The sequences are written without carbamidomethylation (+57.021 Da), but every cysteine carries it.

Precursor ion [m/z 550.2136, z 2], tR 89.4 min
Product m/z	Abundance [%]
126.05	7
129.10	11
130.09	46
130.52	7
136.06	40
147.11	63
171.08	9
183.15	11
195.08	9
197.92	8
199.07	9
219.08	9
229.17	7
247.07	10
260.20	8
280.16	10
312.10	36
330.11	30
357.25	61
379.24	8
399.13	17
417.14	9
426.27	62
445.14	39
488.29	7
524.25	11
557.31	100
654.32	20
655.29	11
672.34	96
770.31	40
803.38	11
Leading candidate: (pyro)-QSMDMS(ph)PIK, probability 0.99
Precursor error: -0.0 ppm
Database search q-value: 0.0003
Source protein: ATP-dependent RNA helicase DHX8 (DHX8, Q14562)
Location: 455-463
Taxon: Homo sapiens
Assignments:
129.10  y1-H2O
130.09  y1-NH3
147.11  y1
171.08  a2
199.07  b2
219.08  SM internal
247.07  MD internal
260.20  y2
312.10  b3-H2O
330.11  b3
357.25  y3
417.14  a4
426.27  y4-H3PO4
445.14  b4
524.25  y4
557.31  y5-H3PO4
655.29  y5
672.34  y6-H3PO4
770.31  y6
803.38  y7-H3PO4

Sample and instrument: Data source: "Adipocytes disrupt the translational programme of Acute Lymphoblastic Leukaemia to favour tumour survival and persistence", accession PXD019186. Sample origin: Homo sapiens. Digestion enzyme: trypsin. Instrument: Q Exactive.